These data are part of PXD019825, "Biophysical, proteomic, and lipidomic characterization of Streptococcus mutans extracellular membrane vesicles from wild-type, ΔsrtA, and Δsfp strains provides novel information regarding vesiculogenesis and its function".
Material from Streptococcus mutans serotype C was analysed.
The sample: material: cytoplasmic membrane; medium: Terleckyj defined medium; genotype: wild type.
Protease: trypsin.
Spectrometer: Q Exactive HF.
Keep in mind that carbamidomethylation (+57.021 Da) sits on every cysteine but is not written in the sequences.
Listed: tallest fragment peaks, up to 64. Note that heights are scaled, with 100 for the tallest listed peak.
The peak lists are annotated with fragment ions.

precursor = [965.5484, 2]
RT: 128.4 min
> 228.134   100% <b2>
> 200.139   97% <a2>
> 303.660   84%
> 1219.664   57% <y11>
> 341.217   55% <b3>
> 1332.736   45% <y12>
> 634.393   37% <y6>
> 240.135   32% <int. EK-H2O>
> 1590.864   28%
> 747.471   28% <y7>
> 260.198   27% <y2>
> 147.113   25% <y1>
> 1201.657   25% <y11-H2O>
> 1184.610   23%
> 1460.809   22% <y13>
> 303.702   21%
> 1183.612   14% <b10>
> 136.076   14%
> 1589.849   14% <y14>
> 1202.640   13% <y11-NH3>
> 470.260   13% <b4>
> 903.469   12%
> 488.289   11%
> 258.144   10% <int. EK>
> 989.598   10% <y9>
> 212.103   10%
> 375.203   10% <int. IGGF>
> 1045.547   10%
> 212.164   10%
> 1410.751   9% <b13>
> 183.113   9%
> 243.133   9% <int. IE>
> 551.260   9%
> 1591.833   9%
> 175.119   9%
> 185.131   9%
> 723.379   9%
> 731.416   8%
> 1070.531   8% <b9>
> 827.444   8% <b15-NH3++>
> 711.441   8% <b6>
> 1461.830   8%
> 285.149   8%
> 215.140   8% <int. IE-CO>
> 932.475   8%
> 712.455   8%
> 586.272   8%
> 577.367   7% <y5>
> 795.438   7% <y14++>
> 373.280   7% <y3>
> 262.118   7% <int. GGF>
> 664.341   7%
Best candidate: NLIEKIDDEIIGGFIIK
Assignment confidence: almost certain
Other possibilities: nothing close
Monoisotopic mass: 1929.0823 Da
Mass error: -0.0 ppm
Bond coverage: 14 of 16
Organism: Streptococcus mutans
Neutral mass: 1929.082 Da
Order not fixed by the main ion series: N1-L2